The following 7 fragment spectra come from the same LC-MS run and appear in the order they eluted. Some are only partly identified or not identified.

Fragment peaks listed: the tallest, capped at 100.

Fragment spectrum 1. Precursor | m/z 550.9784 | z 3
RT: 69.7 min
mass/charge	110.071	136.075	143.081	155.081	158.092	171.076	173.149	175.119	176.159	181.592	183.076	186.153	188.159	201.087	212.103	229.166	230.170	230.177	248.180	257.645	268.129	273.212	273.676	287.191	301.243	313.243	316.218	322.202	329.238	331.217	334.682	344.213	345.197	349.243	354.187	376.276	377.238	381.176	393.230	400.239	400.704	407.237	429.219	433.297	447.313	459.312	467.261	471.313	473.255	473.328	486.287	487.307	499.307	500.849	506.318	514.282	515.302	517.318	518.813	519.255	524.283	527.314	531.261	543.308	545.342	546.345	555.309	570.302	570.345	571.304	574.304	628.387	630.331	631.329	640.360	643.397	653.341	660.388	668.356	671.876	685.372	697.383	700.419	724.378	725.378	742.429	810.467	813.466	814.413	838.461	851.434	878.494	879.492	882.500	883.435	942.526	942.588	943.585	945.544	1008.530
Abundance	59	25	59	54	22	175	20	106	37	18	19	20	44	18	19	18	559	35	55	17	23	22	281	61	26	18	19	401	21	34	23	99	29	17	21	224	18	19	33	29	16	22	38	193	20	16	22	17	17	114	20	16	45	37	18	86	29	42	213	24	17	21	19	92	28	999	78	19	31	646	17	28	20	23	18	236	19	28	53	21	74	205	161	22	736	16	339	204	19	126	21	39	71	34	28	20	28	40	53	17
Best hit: [+229.1629]-GGP[+15.9949]GGPGLP[+15.9949]GPP[+15.9949]GK[+229.1629]
Match confidence: 75%
Runners-up: n/a
Assigned peaks: GP[+15.9949]-CO internal = 143.081; GP internal = 155.081; GP[+15.9949] internal = 171.076; GGP internal = 212.103; tag ion = 230.170; P[+15.9949]GP internal = 268.129; y3^2 = 273.676; b1 = 287.191; a2 = 316.218; y4^2 = 322.202; b2 = 344.213; y1 = 376.276; P[+15.9949]GPP[+15.9949] internal = 381.176; y6^2 = 407.237; y2 = 433.297; a4 = 486.287; b4 = 514.282; a5 = 543.308; y3 = 546.345; b5 = 571.304; a6 = 640.360; y4 = 643.397; b6 = 668.356; a7 = 697.383; y5 = 700.419; b7 = 725.378; a8 = 810.467; y6 = 813.466; b8 = 838.461; b10 = 1008.530

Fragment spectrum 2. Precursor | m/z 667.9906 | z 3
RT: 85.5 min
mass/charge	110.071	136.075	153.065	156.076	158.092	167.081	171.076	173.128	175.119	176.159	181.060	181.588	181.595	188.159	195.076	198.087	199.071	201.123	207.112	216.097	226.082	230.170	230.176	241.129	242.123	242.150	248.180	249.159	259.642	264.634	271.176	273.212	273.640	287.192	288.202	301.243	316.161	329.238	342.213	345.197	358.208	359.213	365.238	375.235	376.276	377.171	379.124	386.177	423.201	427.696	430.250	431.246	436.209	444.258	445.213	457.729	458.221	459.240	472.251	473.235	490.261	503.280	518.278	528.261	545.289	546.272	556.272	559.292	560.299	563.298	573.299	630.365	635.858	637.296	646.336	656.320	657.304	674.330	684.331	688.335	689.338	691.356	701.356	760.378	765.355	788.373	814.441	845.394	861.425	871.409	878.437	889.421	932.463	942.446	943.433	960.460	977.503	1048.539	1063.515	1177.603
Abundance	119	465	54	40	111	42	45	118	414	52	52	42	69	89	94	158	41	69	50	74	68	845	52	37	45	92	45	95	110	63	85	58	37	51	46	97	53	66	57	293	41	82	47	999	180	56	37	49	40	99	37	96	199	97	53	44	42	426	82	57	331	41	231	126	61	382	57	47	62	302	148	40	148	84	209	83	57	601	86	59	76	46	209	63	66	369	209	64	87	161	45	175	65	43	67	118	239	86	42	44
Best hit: [+229.1629]-DNSQNTAYLQM[+15.9949]N[+0.9840]SLR with an M+1 precursor
Match confidence: 90%
Runners-up: n/a
Stretches of unproven order: none
Assigned peaks: immonium Y = 136.075; y1-NH3 = 158.092; SL-CO internal = 173.128; y1 = 175.119; SQ-H2O internal = 198.087; SL internal = 201.123; SQ internal = 216.097; tag ion = 230.170; LQ internal = 242.150; y2-NH3 = 271.176; y2 = 288.202; b1 = 345.197; y3-NH3 = 358.208; y3 = 375.235; a2 = 431.246; b2 = 459.240; y4-H2O = 472.251; y4-NH3 = 473.235; y4 = 490.261; a3 = 518.278; b3-H2O = 528.261; b3 = 546.272; y5-CH4SO = 573.299; y5 = 637.296; a4 = 646.336; b4-H2O = 656.320; b4-NH3 = 657.304; b4 = 674.330; y6-CH4SO = 701.356; a5 = 760.378; y6 = 765.355; b5 = 788.373; y7-CH4SO = 814.441; a6 = 861.425; b6-H2O = 871.409; y7 = 878.437; b6 = 889.421; a7 = 932.463; b7-H2O = 942.446; b7-NH3 = 943.433; b7 = 960.460; y8-CH4SO = 977.503; y9-CH4SO = 1048.539

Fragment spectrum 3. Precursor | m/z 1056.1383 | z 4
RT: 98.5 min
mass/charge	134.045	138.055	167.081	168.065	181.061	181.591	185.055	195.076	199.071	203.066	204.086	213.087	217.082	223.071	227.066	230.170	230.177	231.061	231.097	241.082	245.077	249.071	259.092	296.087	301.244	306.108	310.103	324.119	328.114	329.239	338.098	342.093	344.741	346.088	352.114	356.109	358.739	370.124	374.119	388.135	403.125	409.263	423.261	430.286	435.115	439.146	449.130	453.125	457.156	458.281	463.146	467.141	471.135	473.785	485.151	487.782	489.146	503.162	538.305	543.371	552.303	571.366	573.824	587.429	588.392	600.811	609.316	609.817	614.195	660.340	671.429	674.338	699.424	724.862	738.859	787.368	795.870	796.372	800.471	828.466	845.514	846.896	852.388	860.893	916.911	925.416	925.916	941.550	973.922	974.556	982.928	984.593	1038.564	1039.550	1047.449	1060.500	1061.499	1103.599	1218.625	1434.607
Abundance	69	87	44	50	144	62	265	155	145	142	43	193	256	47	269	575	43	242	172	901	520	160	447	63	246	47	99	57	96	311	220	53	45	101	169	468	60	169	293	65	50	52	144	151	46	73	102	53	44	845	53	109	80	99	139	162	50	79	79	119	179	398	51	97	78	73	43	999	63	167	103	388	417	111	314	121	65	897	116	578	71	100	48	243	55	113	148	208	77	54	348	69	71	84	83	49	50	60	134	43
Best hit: [+229.1629]-K[+229.1629]EEEEDEEDEEDEEEEEDEEDEEEEEDDDD
Match confidence: 99%
Runners-up: n/a
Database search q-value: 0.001
Protein: High mobility group protein B1 (HMGB1, P12682)
Residues: 185-214
Stretches of unproven order: E14-D28
Assigned peaks: y1 = 134.045; tag ion = 230.170; y2-H2O = 231.061; y2 = 249.071; y3-H2O = 346.088; EED-H2O internal = 356.109; b2^2 = 358.739; EEE-H2O internal = 370.124; EED internal = 374.119; EEE internal = 388.135; b3^2 = 423.261; b4^2 = 487.782; DEED internal = 489.146; EEED internal = 503.162; b5^2 = 552.303; b1 = 587.429; b6-H2O^2 = 600.811; b6^2 = 609.817; b7^2 = 674.338; b8^2 = 738.859; b9-H2O^2 = 787.368; b9^2 = 796.372; b3 = 845.514; b10-NH3^2 = 852.388; b10^2 = 860.893; b11^2 = 925.416; b11^2 13C = 925.916; b12-H2O^2 = 973.922; b4 = 974.556; b12^2 = 982.928; b13^2 = 1047.449; b5 = 1103.599; b6 = 1218.625

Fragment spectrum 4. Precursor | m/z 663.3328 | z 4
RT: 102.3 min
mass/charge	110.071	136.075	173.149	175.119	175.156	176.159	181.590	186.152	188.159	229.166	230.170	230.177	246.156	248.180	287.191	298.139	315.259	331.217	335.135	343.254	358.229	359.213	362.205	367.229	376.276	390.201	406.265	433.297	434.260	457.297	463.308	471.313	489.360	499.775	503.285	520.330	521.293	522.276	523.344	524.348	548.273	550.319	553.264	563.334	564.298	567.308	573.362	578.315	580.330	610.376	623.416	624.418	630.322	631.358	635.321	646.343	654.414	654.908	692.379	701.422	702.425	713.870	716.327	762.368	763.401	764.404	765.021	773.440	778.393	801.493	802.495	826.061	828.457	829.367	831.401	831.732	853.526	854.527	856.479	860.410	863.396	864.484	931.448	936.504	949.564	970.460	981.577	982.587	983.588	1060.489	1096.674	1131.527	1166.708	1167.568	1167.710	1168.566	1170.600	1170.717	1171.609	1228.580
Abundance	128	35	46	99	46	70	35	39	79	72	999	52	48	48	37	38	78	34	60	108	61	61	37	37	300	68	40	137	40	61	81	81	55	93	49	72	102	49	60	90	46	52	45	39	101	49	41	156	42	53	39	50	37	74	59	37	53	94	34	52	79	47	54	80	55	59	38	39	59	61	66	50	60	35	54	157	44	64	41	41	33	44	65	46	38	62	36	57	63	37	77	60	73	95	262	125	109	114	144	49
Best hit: [+229.1629]-HAEQERDELADEIANSASGK[+229.1629] + a sodium ion in place of a proton (+21.982 Da) (site open)
Match confidence: 40%
Runners-up: n/a
Assigned peaks: immonium H = 110.071; tag ion = 230.170; b1 = 367.229; y1 = 376.276; y2 = 433.297; y3 = 520.330; b7^2 = 548.273; y9^2 = 564.298; b3 = 567.308; y12^2 = 713.870; b11^2 = 762.368; y13^2 = 778.393; b12-NH3^2 = 829.367

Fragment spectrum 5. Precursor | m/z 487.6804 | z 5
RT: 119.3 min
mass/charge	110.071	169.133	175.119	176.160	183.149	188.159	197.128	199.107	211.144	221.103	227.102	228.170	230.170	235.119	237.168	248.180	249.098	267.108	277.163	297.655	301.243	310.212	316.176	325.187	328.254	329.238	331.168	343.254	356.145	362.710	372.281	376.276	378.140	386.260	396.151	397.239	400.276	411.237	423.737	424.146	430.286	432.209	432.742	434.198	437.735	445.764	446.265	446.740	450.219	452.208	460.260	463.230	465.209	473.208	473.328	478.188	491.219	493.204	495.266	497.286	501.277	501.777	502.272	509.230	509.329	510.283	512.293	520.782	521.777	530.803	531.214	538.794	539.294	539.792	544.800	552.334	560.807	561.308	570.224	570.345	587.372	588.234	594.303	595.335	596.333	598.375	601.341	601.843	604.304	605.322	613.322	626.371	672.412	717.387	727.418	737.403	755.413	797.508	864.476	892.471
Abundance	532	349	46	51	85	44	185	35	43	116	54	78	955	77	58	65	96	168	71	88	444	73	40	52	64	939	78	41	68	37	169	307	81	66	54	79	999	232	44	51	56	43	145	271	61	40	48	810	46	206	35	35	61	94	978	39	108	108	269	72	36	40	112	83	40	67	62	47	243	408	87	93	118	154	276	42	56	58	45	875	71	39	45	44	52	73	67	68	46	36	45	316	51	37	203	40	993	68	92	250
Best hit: [+229.1629]-VAPEEHPVLLTEAPLNPK[+229.1629] with a sodium ion in place of a proton (+21.982 Da) (unlocalised)
Match confidence: 90%
Runners-up: n/a
Assigned peaks: immonium H = 110.071; PV-CO internal = 169.133; PL-CO internal = 183.149; PV internal = 197.128; PE-CO internal = 199.107; PL internal = 211.144; PE internal = 227.102; tag ion = 230.170; HP internal = 235.119; y2^2 = 237.168; EH-H2O internal = 249.098; EH internal = 267.108; a1 = 301.243; PVL internal = 310.212; PLN internal = 325.187; b1 = 329.238; PEE internal = 356.145; a2 = 372.281; y1 = 376.276; EEH-H2O internal = 378.140; EEH internal = 396.151; b2 = 400.276; b6-H2O^2 = 437.735; b6^2 = 446.740; EHPV internal = 463.230; y2 = 473.328; PEEH internal = 493.204; b7^2 = 495.266; y7-NH3^2 = 501.777; y7^2 = 510.283; b8^2 = 544.800; y8^2 = 560.807; y8^2 13C = 561.308; y3-NH3 = 570.345; y3 = 587.372; a4 = 598.375; b9^2 = 601.341; b9^2 13C = 601.843; b4 = 626.371; a5 = 727.418; b5-H2O = 737.403; b5 = 755.413; y5 = 797.508; a6 = 864.476; b6 = 892.471

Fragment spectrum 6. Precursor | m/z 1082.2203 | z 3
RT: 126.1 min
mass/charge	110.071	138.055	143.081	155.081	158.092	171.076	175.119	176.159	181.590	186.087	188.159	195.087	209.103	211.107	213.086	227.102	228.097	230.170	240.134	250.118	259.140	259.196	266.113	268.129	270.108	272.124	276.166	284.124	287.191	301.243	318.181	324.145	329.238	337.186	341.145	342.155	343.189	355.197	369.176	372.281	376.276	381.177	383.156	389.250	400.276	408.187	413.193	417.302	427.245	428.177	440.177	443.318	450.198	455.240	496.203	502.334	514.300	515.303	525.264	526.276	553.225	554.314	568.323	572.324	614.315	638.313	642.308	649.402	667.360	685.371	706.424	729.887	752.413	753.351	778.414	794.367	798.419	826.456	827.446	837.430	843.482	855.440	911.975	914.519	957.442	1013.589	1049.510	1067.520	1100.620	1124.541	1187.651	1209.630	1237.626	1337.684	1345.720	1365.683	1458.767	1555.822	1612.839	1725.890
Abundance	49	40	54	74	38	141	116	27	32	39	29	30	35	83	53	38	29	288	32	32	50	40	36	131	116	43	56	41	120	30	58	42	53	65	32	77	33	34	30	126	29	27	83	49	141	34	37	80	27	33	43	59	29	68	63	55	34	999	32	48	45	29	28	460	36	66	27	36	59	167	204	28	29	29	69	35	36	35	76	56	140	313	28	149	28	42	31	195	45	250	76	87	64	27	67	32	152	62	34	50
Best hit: [+229.1629]-GLDGP[+15.9949]P[+15.9949]GPDGLQGPP[+15.9949]GPP[+15.9949]GTSSVAHGFLITR
Match confidence: 75%
Runners-up: n/a
Assigned peaks: immonium H = 110.071; GP[+15.9949]-CO internal = 143.081; GP internal = 155.081; y1-NH3 = 158.092; GP[+15.9949] internal = 171.076; y1 = 175.119; QG internal = 186.087; HG internal = 195.087; AH internal = 209.103; PP[+15.9949] internal = 211.107; PD internal = 213.086; P[+15.9949]P[+15.9949] internal = 227.102; tag ion = 230.170; y2-NH3 = 259.140; a1 = 259.196; P[+15.9949]GP internal = 268.129; GPD internal = 270.108; P[+15.9949]GT internal = 272.124; y2 = 276.166; GP[+15.9949]P[+15.9949] internal = 284.124; b1 = 287.191; GFL internal = 318.181; GP[+15.9949]P[+15.9949]G internal = 341.145; HGF internal = 342.155; PP[+15.9949]GT internal = 369.176; a2 = 372.281; P[+15.9949]P[+15.9949]GP internal = 381.177; P[+15.9949]GPD internal = 383.156; y3 = 389.250; b2 = 400.276; AHGF internal = 413.193; P[+15.9949]GPDG internal = 440.177; HGFL internal = 455.240; P[+15.9949]P[+15.9949]GPD internal = 496.203; y4 = 502.334; b3 = 515.303; P[+15.9949]P[+15.9949]GPDG internal = 553.225; b4-H2O = 554.314; b4 = 572.324; y5 = 649.402; b5-H2O = 667.360; b5 = 685.371; y6 = 706.424; y14^2 = 729.887; y15^2 = 778.414; b6 = 798.419; y7-NH3 = 826.456; a7 = 827.446; b7-H2O = 837.430; y7 = 843.482; b7 = 855.440; y18^2 = 911.975; y8 = 914.519; y9 = 1013.589; b9-H2O = 1049.510; b9 = 1067.520; y10 = 1100.620; b10 = 1124.541; y11 = 1187.651; a11 = 1209.630; b11 = 1237.626; a12 = 1337.684; y13 = 1345.720; b12 = 1365.683; y14 = 1458.767; y15 = 1555.822; y16 = 1612.839; y17 = 1725.890

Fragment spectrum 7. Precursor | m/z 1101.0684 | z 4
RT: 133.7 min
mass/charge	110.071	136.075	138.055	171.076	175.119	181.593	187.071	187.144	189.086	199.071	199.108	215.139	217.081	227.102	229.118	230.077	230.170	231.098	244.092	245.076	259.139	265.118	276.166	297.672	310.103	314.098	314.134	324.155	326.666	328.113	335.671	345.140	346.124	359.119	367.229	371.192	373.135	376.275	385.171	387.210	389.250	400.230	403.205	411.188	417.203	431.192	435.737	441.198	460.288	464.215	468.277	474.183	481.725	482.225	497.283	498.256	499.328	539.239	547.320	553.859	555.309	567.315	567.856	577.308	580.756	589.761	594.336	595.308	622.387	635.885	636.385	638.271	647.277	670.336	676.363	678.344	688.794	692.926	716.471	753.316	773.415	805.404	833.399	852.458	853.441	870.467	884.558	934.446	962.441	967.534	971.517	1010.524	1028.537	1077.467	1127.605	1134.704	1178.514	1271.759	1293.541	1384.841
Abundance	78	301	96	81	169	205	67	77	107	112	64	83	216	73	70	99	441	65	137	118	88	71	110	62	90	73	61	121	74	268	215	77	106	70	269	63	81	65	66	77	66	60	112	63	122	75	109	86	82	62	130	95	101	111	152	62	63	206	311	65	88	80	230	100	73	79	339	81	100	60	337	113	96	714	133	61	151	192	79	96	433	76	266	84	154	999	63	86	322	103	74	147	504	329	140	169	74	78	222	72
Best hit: [+229.1629]-EK[+229.1629]PAIHHIPGFEVQDTSGILEESEDTDLPYPPPQR with an M+1 precursor
Match confidence: 90%
Runners-up: n/a
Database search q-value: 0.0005
Stretches of unproven order: E1-K2, P3-A4, P9-D27, L28-Y30, P33-Q34
Assigned peaks: immonium H = 110.071; immonium Y = 136.075; y1 = 175.119; tag ion = 230.170; y5^2 = 297.672; y3 = 400.230; y4 = 497.283; b5^2 = 499.328; b6^2 = 567.856; y5-NH3 = 577.308; y5 = 594.336; b7^2 = 636.385; b8^2 = 692.926; b2 = 716.471; b4 = 884.558; y16-H2O^2 = 934.446; y8 = 967.534; b6 = 1134.704; b7 = 1271.759; b8 = 1384.841

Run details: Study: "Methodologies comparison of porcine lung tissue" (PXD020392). The specimen is from Sus scrofa domesticus. Sample details: material: lung tissue; tmt mix: control and hydrogen sulfide inhalation lung samples; fraction: fraction 4. Enzyme used for proteolysis: trypsin. The instrument in this experiment was Orbitrap Fusion Lumos; ions were fragmented by HCD.